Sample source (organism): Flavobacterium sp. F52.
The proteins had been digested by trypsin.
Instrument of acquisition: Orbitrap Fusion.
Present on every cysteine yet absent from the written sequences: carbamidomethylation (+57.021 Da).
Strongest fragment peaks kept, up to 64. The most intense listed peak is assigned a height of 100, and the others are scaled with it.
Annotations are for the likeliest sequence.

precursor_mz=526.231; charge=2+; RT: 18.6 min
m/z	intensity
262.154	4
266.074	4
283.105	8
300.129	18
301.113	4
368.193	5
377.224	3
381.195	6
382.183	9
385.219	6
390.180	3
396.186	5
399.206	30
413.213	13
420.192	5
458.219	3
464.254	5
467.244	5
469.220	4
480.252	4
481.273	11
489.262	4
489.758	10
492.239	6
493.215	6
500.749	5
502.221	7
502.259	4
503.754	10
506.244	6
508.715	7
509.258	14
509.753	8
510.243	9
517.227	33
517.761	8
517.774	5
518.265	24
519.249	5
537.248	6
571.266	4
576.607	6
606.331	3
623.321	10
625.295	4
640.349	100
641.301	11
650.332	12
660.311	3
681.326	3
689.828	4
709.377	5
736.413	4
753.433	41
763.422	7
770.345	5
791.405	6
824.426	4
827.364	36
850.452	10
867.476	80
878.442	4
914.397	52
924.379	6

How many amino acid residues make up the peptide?
Residues: 9.

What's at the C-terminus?
R (arginine).

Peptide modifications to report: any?
No modifications to list.

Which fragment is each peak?
914.397 [y8], 827.364 [y7], 517.227 [parent-H2O++], 641.301 [y5], 770.345 [y6], 420.192 [y3-NH3]

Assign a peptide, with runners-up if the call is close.
1) HSGEGFFDR (confidence 99%)

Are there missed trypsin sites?
Count: 0.

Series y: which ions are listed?
y5, y6, y7 and y8.

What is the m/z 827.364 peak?
m/z 827.364 is assigned as y7, that is, the last 7 residues (GEGFFDR), charge 1+.